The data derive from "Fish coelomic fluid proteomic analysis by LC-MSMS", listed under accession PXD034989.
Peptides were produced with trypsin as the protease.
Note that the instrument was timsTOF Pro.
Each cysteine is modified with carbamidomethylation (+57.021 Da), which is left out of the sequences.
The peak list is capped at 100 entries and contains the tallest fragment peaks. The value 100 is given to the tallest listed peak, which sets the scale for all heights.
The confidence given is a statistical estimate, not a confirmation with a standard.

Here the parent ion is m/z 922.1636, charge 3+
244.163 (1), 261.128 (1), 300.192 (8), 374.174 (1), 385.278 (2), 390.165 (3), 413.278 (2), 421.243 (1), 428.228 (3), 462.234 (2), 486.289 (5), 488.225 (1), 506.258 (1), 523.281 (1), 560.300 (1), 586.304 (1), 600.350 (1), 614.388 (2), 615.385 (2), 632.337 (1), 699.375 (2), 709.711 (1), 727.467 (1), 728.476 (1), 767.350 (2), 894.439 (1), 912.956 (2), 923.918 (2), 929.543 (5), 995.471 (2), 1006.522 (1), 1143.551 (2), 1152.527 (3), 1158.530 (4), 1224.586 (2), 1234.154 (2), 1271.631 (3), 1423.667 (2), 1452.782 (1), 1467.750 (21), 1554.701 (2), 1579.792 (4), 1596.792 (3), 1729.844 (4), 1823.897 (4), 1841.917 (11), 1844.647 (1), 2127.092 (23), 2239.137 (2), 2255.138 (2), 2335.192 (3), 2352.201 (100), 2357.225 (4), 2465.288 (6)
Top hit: SVLIPQPSLEDTEQANIMAIKPELK
Probability: 90%
PTMs: none | Molecular formula: C122H206N30O40S | Calculated monoisotopic mass: 2763.4728 Da | Share of listed intensity explained: 59% | Bonds covered: 8 of 24 | Neutral mass: 2763.469 Da | Order taken from the database: S1-L3, P7-I17, M18-A19, P22-K25
Peaks accounted for: 486.289 -> y4, 614.388 -> y5, 727.467 -> y6, 929.543 -> y8, 2127.092 -> y19, 2255.138 -> y20, 2352.201 -> y21, 2465.288 -> y22, 300.192 -> b3, 413.278 -> b4, 1006.522 -> y18-H2O(2+), 2335.192 -> y21-NH3, 385.278 -> a4